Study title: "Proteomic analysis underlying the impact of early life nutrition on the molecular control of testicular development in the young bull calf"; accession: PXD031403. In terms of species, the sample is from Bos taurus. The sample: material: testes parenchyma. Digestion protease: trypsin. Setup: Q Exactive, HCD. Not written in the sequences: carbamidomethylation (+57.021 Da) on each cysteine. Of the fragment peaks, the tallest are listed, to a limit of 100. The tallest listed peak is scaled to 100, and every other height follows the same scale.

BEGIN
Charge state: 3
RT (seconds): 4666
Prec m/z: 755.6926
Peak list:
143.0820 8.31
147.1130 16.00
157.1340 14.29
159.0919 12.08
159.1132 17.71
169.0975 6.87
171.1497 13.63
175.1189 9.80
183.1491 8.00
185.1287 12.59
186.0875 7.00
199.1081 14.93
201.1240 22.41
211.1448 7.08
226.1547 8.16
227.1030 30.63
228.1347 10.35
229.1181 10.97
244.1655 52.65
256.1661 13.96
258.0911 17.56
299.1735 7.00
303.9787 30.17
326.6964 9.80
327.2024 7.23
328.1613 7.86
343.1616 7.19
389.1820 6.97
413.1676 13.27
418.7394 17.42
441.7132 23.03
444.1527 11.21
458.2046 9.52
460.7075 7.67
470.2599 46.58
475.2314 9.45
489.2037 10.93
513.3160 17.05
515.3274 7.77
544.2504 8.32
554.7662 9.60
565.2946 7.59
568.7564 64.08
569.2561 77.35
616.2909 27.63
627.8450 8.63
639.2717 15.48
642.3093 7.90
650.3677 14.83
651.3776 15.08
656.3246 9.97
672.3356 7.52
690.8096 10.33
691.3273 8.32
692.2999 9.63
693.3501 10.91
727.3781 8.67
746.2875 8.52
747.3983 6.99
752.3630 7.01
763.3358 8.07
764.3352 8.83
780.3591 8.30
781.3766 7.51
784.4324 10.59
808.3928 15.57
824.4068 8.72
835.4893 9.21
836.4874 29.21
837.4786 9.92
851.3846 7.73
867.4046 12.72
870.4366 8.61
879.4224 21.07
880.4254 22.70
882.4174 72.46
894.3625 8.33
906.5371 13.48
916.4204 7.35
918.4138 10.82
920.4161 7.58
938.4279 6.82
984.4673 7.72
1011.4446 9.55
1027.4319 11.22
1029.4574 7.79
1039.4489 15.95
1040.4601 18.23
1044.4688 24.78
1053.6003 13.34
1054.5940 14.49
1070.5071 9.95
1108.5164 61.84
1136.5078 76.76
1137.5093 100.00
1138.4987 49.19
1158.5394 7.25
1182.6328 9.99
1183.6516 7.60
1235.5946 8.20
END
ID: ALNPFEDEQLPEPEADPEPK
ID confidence: secure
Elemental formula: C100H149N23O37; Calculated monoisotopic mass: 2264.0485 Da; Intensity explained: 23%; Bond coverage: 10 of 19; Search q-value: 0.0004; From protein: Rab11 family-interacting protein 1 (RAB11FIP1, E1BKQ2); Neutral mass: 2264.056 Da
What each peak is: 147.1130 (y1), 244.1655 (y2), 470.2599 (y4), 656.3246 (y6), 882.4174 (y8), 441.7132 (y8++), 1108.5164 (y10), 554.7662 (y10++), 185.1287 (b2), 299.1735 (b3), 672.3356 (b6), 1044.4688 (b9), 226.1547 (y2-H2O), 1027.4319 (b9-NH3), 157.1340 (a2), 413.1676 (int PEAD)